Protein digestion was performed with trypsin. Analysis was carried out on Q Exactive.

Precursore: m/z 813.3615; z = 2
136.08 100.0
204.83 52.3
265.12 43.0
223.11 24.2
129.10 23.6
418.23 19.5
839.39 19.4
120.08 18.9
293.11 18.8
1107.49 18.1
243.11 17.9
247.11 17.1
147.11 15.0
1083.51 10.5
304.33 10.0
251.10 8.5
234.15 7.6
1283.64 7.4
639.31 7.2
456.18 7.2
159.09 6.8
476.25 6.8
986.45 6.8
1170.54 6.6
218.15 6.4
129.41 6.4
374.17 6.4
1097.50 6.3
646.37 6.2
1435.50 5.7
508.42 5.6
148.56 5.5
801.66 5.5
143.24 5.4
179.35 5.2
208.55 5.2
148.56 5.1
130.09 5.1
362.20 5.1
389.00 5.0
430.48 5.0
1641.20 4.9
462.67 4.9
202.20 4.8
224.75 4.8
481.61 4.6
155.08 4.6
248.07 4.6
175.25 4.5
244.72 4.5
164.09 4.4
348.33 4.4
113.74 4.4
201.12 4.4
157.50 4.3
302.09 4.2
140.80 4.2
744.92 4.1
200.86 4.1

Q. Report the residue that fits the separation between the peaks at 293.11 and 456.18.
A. The spacing comes out at 163.07. That corresponds to tyrosine (Y), residue mass 163.06.

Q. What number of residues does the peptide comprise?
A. Peptide length = 13 residues.

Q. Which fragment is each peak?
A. {"120.08": "imm(F)", "129.10": "y1-H2O", "130.09": "y1-NH3", "136.08": "imm(Y)", "147.11": "y1", "223.11": "int. YS-CO", "234.15": "y2", "243.11": "int. NQ", "251.10": "int. YS", "265.12": "a2", "293.11": "b2", "362.20": "y3", "374.17": "int. PFE", "456.18": "b3", "476.25": "y4", "639.31": "y5", "839.39": "y7", "986.45": "y8", "1083.51": "y9", "1170.54": "y10"}

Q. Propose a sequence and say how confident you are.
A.
  EYYSPFEAYNQSK, very strong